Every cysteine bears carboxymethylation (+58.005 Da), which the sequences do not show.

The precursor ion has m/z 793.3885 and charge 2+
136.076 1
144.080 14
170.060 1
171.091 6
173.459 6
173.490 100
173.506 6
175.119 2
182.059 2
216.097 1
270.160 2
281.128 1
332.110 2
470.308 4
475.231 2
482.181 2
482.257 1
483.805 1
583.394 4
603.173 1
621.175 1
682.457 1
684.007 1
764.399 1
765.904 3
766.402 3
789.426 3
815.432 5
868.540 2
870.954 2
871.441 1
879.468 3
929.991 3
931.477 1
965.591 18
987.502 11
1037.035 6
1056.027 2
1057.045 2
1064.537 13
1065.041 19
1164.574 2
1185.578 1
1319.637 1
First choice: TDDCQPWVLPVVR
Certainty: highly likely, 90%
Modifications: only the fixed ones
Formula: C70H108N18O22S
Bond coverage: 7 of 12
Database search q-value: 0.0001
Annotation:
y(1): 175.119
b(3): 332.110
y(4): 470.308
y(5): 583.394
b(5)-H2O: 603.173
b(5): 621.175
y(6): 682.457
y(7): 868.540
y(8): 965.591

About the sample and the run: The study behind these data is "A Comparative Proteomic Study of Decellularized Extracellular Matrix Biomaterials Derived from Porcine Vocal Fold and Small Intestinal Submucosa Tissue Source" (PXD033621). The sample was obtained from Sus scrofa. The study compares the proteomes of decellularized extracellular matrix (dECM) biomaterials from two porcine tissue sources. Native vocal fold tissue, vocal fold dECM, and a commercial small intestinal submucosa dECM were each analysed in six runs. enzyme=trypsin. Instrument used: Orbitrap Fusion.